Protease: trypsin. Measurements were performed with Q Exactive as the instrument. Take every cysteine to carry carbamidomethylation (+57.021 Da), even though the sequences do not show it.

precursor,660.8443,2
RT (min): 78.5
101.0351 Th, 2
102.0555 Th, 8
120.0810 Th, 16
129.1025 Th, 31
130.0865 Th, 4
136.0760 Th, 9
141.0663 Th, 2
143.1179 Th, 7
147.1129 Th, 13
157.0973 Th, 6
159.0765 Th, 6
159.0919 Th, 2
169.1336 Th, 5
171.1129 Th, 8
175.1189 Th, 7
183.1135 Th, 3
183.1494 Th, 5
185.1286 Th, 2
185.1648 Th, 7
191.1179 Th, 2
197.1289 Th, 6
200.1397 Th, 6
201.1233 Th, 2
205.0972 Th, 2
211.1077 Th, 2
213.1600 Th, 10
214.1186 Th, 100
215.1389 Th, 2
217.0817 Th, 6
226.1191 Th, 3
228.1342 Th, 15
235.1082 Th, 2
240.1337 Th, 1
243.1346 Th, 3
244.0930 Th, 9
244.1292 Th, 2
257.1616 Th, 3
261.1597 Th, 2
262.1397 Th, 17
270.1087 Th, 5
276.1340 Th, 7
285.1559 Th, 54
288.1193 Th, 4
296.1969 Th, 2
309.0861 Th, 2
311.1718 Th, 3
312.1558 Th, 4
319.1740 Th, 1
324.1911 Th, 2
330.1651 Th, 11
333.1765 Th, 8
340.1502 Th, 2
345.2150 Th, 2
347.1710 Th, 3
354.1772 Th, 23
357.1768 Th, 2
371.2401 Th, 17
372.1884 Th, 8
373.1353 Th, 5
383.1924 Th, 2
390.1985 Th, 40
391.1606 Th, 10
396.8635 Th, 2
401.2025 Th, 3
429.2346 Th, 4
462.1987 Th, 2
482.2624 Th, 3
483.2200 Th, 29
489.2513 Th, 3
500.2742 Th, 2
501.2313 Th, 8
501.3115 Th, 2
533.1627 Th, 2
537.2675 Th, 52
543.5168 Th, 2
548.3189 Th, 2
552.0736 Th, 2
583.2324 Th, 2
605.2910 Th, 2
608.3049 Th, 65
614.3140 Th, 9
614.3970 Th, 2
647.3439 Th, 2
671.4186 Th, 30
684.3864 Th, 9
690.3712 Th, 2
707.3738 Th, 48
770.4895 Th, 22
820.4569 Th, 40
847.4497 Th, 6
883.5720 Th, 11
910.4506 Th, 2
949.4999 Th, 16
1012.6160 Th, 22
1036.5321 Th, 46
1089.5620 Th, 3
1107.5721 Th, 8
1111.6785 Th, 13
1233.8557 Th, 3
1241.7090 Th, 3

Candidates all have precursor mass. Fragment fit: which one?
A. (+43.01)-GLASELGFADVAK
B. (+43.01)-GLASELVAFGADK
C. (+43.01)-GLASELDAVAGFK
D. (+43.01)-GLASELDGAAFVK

B; (+43.01)-GLASELVAFGADK. A count of matched b and y ions gives 12 for A, 17 for B, 12 for C and 12 for D.

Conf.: high
Interpreted peaks: [(214.1186, "b2"), (608.3049, "y6"), (285.1559, "b3"), (537.2675, "y5"), (707.3738, "y7"), (1036.5321, "y10"), (820.4569, "y8"), (390.1985, "y4"), (129.1025, "y1-H2O"), (483.2200, "b5-H2O"), (354.1772, "b4-H2O"), (262.1397, "y2"), (120.0810, "immonium F"), (949.4999, "y9"), (147.1129, "y1"), (330.1651, "int(SEL)"), (213.1600, "int(LV)"), (391.1606, "int(FGAD)"), (614.3140, "b6"), (244.0930, "int(GAD)"), (333.1765, "y3"), (171.1129, "int(VA)"), (501.2313, "b5"), (102.0555, "immonium E"), (1107.5721, "y11"), (372.1884, "b4"), (185.1648, "int(LV-CO)"), (276.1340, "int(AFG)"), (143.1179, "int(VA-CO)"), (159.0765, "int(AS)"), (217.0817, "int(SE)"), (270.1087, "int(ASE-H2O)"), (130.0865, "y1-NH3"), (312.1558, "int(SEL-H2O)"), (429.2346, "int(SELV)"), (288.1193, "int(ASE)"), (243.1346, "int(EL)"), (401.2025, "int(LASE)"), (1089.5620, "y11-H2O"), (347.1710, "int(AFGA)"), (257.1616, "a3"), (185.1286, "int(LA)"), (205.0972, "int(FG)"), (215.1389, "int(EL-CO)"), (101.0351, "b1"), (244.1292, "y2-H2O"), (141.0663, "int(AS-H2O)")]